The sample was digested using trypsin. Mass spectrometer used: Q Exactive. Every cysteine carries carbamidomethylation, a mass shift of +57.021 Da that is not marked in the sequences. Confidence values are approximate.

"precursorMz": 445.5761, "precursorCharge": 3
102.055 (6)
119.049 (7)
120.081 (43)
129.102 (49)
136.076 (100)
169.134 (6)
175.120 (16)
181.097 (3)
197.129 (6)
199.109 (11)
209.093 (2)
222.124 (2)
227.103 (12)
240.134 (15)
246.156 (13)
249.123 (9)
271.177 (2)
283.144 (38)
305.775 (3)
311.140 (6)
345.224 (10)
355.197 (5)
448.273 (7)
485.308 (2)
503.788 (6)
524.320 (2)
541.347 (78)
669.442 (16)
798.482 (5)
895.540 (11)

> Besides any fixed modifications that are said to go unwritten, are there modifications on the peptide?
No, none.

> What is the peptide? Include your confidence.
YFEPEKPVVAR
Chance of being right: 0.99

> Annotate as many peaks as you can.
{"175.12": "y1", "246.16": "y2", "345.22": "y3", "541.35": "y5", "271.18": "y5(2+)", "669.44": "y6", "798.48": "y7", "895.54": "y8", "448.27": "y8(2+)", "311.14": "b2", "524.32": "y5-NH3", "503.79": "y9-H2O(2+)", "283.14": "a2", "169.13": "int PV-CO", "197.13": "int PV", "199.11": "int EP-CO", "209.09": "int EP-H2O", "227.10": "int EP", "355.20": "int PEK", "102.06": "immonium E", "120.08": "immonium F", "136.08": "immonium Y"}